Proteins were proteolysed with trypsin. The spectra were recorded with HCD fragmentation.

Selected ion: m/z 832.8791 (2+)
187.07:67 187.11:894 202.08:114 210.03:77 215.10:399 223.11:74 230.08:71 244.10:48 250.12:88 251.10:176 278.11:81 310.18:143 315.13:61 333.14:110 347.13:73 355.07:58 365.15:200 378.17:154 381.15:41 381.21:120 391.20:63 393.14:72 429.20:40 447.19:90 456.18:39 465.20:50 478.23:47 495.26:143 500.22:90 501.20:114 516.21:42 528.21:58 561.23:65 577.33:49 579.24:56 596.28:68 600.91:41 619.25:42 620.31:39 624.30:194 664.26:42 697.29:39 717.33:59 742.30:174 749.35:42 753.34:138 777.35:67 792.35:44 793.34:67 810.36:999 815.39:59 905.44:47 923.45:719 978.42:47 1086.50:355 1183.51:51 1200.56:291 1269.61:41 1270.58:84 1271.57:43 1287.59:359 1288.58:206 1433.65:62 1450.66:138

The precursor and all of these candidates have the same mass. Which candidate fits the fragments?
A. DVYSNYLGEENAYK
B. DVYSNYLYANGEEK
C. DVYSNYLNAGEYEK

A

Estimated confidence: 99%
Peak annotations: internal GE (187.07); a2 (187.11); internal SN (202.08); b2 (215.10); internal YS-CO (223.11); internal EN (244.10); internal NY-CO (250.12); internal YS (251.10); internal NY (278.11); y2 (310.18); internal ENA (315.13); internal YSN-H2O (347.13); internal YSN (365.15); b3 (378.17); y3 (381.21); internal NYL (391.20); b4-H2O (447.19); b4 (465.20); y4-NH3 (478.23); y4 (495.26); internal YSNY (528.21); b5-H2O (561.23); b5 (579.24); y5 (624.30); y12-NH3++ (717.33); b6 (742.30); y6 (753.34); y7-H2O (792.35); y7-NH3 (793.34); y7 (810.36); y8-H2O (905.44); y8 (923.45); y9 (1086.50); y10-NH3 (1183.51); y10 (1200.56); y11 (1287.59); y12 (1450.66)